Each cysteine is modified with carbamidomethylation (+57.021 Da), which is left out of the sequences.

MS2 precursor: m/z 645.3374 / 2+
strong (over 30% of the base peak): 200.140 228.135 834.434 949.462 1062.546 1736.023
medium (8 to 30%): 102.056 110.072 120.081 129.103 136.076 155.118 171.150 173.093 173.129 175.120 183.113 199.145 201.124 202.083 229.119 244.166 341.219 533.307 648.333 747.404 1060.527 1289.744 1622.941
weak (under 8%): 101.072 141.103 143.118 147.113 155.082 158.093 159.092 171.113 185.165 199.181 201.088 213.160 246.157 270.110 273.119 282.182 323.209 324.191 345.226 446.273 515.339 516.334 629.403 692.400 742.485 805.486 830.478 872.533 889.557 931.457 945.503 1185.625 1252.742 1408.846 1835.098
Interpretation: NLLDSVDSASLR (firm, 99%)
Chemical formula: C53H92N16O21 | Calculated monoisotopic mass: 1288.6623 Da | Precursor error: -1.6 ppm | Explained intensity: 60% | Cleavages seen: 8 of 11 | From protein: Large ribosomal subunit protein bL19 (rplS, A0ABY3YXD9) | Position in protein: 2-13
Fragment ions: 200.140 is a2 | 949.462 is y9 | 1062.546 is y10 | 834.434 is y8 | 228.135 is b2 | 533.307 is y5 | 648.333 is y6 | 175.120 is y1 | 341.219 is b3 | 183.113 is internal SL-H2O | 201.124 is internal SL | 747.404 is y7 | 229.119 is internal LD | 173.129 is internal SL-CO | 324.191 is b3-NH3 | 931.457 is y9-H2O | 323.209 is b3-H2O | 446.273 is y4 | 158.093 is y1-NH3

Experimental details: Taxon: Streptomyces rimosus subsp. rimosus. Enzyme used for proteolysis: trypsin. Instrument: Q Exactive HF. Fragment m/z values are singly charged equivalents where a charge could be assigned, and as recorded otherwise.